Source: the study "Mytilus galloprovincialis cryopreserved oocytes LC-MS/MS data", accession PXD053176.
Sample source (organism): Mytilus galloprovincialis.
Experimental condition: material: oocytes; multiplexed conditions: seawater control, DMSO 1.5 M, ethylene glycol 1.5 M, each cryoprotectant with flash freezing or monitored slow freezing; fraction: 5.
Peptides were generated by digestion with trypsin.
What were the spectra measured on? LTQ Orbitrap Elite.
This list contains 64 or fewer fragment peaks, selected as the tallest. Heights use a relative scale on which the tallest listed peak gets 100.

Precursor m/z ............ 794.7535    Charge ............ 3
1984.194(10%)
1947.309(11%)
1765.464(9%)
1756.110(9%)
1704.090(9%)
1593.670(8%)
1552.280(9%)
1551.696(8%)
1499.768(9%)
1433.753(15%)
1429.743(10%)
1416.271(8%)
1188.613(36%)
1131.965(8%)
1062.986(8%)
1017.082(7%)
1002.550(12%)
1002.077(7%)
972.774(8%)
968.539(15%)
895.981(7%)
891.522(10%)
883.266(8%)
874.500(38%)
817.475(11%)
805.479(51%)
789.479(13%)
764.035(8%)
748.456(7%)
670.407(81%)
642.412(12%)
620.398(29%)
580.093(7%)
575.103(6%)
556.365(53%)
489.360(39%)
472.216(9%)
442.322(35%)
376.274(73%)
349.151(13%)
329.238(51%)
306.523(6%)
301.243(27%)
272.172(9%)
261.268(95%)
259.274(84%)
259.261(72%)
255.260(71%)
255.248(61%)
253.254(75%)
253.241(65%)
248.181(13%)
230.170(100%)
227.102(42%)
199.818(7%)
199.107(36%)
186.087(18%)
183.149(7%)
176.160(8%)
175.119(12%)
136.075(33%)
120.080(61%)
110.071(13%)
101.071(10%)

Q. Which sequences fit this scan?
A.
  [TMT6plex]-VINNFGQADPEYGQMIK[TMT6plex] - very high, 99%

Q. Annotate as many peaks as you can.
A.
101.071 Imm-Q
120.080 Imm-F
136.075 Imm-Y
230.170 whole tag
301.243 a1
329.238 b1
349.151 YGQ internal
376.274 y1
442.322 b2
489.360 y2
556.365 b3
620.398 y3
642.412 a4
670.407 b4
748.456 y4
789.479 a5
805.479 y5
817.475 b5
874.500 b6
968.539 y6
1002.550 b7
1188.613 b9

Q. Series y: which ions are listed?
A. y1, y2, y3, y4, y5 and y6.